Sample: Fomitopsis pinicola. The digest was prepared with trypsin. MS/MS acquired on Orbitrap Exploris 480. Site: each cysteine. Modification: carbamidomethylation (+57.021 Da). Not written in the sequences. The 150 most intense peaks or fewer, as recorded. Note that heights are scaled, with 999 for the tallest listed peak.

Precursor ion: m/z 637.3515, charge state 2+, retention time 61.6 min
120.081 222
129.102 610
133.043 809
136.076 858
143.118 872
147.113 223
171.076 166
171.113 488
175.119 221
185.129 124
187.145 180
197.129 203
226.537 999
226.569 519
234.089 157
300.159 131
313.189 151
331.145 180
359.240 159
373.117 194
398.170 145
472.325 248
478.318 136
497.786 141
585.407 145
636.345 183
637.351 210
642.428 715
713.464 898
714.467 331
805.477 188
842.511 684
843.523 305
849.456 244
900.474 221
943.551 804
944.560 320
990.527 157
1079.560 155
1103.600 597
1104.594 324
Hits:
- AVCTEAGLLALR, 99%
Molecular formula: C54H96N16O17S
Monoisotopic mass: 1272.6860 Da
Matched intensity: 56%
Bond coverage: 9 of 11
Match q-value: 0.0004
Neutral mass: 1272.688 Da
Marked peaks: Imm-C(cam) (133.043), a2 (143.118), b2 (171.113), y1 (175.119), LA internal (185.129), b3 (331.145), y3 (359.240), y4 (472.325), y5 (585.407), parent^2+ (637.351), y6 (642.428), y7 (713.464), y7 isotope (714.467), y8 (842.511), y9 (943.551), y9 isotope (944.560), y10 (1103.600), y10 isotope (1104.594)